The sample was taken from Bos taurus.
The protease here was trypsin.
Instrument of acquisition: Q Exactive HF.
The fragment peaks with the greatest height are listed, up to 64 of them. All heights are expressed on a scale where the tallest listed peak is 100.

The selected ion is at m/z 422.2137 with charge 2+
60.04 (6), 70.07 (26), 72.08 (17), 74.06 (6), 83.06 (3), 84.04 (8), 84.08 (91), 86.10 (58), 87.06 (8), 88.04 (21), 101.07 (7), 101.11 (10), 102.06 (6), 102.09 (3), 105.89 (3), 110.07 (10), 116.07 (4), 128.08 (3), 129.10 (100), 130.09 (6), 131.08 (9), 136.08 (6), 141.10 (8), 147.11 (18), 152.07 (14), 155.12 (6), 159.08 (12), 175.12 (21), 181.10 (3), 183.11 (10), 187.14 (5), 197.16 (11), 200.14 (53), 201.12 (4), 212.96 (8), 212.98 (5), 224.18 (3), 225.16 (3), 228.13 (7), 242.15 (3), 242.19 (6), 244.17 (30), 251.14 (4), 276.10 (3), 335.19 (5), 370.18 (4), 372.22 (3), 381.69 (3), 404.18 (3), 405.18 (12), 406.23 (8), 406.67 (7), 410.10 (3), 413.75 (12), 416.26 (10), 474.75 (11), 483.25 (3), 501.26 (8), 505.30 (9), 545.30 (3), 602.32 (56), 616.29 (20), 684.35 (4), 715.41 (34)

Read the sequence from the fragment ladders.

The neutral mass is 842.413 Da for the 2+ precursor at m/z 422.2137.

From the C-terminus, the y series, with water plus one proton (19.018) as its origin:
y1 147.11: +128.09 = K
y2 244.17: +97.06 = P
y3 372.22: +128.05 = Q
y4 501.26: +129.04 = E
y5 616.29: +115.03 = D
Delta mass, final y ion to intact peptide (MH+): 227.13 = a gap, perhaps A + R, or L/I + N, or Q + V

The steps fix [227.13 Da]DEQPK, where a mass stands for residues that they leave open.

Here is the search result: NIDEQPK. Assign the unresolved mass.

NI weighs 227.127, for the gap of 227.13.
The peptide's calculated mass is 842.413 Da.

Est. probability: 98%
Assignments: 70.07 -> imm P | 84.04 -> imm E-H2O | 84.08 -> imm K-NH3 | 86.10 -> imm L/I | 87.06 -> a(1) | 88.04 -> imm D | 101.07 -> imm Q | 101.11 -> imm K | 102.06 -> imm E | 129.10 -> y(1)-H2O | 130.09 -> y(1)-NH3 | 147.11 -> y(1) | 200.14 -> a(2) | 228.13 -> b(2) | 244.17 -> y(2) | 251.14 -> y(4)^2 | 372.22 -> y(3) | 483.25 -> y(4)-H2O | 501.26 -> y(4) | 616.29 -> y(5)